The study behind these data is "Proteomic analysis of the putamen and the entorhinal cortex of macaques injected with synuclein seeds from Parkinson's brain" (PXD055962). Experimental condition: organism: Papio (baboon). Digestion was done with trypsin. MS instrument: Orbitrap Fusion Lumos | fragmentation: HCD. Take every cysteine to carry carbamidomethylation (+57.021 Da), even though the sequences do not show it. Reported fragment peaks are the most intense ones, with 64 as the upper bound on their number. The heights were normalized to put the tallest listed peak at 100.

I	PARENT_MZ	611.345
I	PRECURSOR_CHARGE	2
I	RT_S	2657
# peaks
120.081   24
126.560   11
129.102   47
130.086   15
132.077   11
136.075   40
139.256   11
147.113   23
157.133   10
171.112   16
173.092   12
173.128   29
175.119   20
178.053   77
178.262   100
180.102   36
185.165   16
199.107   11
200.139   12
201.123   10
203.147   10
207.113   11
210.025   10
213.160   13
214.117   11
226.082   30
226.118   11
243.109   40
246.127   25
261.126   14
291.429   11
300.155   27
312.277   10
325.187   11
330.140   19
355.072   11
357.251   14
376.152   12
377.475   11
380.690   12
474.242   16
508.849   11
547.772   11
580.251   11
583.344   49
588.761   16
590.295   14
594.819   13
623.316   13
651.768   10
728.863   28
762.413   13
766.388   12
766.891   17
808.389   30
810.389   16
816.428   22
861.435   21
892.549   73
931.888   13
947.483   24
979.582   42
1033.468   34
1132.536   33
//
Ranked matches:
1. NQSPIVPEPLK (very high, 99%)
Molecular formula: C55H92N14O17
Theoretical neutral mass: 1220.6765 Da
Backbone bonds with an ion: 5 of 10
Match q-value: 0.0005
From protein: Microtubule associated protein 6 (MAP6, A0A8I5NZJ8)
Order taken from the database: N1-Q2, P4-V6, P7-E8, P9-L10
Peak assignments: y8 at 892.549, y5 at 583.344, y1-H2O at 129.102, y9 at 979.582, b2 at 243.109, b2-NH3 at 226.082, y1 at 147.113, b3 at 330.140, y1-NH3 at 130.086, y3 at 357.251